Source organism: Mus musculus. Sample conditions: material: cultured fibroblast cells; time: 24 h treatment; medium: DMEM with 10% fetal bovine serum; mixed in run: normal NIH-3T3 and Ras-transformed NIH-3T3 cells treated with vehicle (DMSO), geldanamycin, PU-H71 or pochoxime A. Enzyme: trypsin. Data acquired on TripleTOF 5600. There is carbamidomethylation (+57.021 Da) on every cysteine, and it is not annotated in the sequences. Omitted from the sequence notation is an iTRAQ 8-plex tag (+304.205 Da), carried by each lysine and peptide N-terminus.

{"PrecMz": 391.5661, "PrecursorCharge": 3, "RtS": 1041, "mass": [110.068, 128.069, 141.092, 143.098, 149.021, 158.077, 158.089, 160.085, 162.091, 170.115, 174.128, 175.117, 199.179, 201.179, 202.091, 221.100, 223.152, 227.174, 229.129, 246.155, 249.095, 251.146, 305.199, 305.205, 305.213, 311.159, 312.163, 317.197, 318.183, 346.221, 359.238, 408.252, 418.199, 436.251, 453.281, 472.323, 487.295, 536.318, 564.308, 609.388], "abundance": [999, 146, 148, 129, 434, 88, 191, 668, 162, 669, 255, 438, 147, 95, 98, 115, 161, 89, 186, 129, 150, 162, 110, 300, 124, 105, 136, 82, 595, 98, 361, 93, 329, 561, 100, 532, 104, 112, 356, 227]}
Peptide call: MQHLIAR (very high)
Formula: C44[13C]7H89N16[15N]O12S
Precursor mass error: -3.2 ppm
Explained intensity: 45%
Backbone bonds with an ion: 6 of 6
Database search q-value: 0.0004
Protein: Pyruvate kinase PKM (Pkm, P52480)
Protein positions: 377-383
Neutral mass: 1171.676 Da
Marked peaks: imm. H (110.068); b(1) (436.251); y(4) (472.323); y(1) (175.117); y(3) (359.238); b(2) (564.308); y(5) (609.388); y(2)-NH3 (229.129); int LI-CO (199.179); y(2) (246.155); cleaved tag (305.213); a(2) (536.318); y(5)(2+) (305.199); a(1) (408.252); int LI (227.174)